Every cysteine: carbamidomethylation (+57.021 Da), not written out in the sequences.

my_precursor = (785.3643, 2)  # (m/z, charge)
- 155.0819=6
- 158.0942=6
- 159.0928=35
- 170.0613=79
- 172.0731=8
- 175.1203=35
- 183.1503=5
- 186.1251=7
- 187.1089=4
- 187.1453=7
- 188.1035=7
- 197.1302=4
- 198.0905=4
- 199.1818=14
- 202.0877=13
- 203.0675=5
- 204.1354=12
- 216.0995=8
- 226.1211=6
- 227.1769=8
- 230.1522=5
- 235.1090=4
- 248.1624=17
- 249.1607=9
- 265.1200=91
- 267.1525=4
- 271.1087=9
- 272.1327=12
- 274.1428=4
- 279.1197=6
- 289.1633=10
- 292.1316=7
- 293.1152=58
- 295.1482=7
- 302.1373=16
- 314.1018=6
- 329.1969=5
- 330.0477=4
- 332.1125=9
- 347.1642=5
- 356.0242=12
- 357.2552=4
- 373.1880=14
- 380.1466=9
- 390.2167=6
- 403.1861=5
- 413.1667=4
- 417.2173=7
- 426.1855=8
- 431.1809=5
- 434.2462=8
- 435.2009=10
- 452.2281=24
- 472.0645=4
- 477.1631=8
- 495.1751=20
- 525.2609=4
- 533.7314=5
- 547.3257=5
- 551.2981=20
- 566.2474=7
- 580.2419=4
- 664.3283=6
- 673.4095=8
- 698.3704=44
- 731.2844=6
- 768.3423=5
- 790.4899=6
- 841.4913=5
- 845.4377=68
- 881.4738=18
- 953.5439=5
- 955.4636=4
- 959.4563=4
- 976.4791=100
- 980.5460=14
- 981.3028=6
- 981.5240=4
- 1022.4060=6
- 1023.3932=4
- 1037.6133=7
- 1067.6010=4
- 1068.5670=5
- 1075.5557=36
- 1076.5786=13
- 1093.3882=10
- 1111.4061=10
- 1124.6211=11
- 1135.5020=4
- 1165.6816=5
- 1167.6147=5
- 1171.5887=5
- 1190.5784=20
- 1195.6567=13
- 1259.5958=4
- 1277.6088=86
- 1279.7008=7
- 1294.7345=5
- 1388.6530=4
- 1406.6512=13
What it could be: {"YESDVMFFVYNR": "99%"}
Calculated monoisotopic mass: 1568.6970 Da; Precursor mass error: +10.9 ppm; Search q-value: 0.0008; Measured neutral mass: 1568.714 Da
Identified fragments:
| m/z | ion |
|---|---|
| 175.1203 | y1 +R |
| 289.1633 | y2 +N |
| 452.2281 | y3 +Y |
| 551.2981 | y4 +V |
| 698.3704 | y5 +F |
| 845.4377 | y6 +F |
| 976.4791 | y7 +M |
| 1075.5557 | y8 +V |
| 1190.5784 | y9 +D |
| 1277.6088 | y10 +S |
| 1406.6512 | y11 +E |
| 293.1152 | b2 +YE |
| 380.1466 | b3 +S |
| 495.1751 | b4 +D |
| 158.0942 | y1-NH3 |
| 435.2009 | y3-NH3 |
| 959.4563 | y7-NH3 |
| 1259.5958 | y10-H2O |
| 1388.6530 | y11-H2O |
| 477.1631 | b4-H2O |
| 265.1200 | a2 |
| 203.0675 | internal-SD |
| 267.1525 | internal-FF-CO |
| 279.1197 | internal-MF |
| 295.1482 | internal-FF |
| 302.1373 | internal-SDV |
| 314.1018 | internal-ESD-H2O |
| 332.1125 | internal-ESD |
| 426.1855 | internal-MFF |
| 431.1809 | internal-ESDV |
| 525.2609 | internal-VMFF |

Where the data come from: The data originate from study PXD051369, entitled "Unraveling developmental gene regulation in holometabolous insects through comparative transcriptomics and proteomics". The material is from Bombyx mori. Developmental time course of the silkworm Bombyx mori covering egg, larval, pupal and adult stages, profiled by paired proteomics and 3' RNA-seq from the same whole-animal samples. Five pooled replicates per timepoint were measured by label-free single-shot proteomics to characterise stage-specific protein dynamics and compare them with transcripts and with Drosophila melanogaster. Proteins were proteolysed with trypsin. Spectra from Orbitrap Exploris 480, fragmentation method HCD.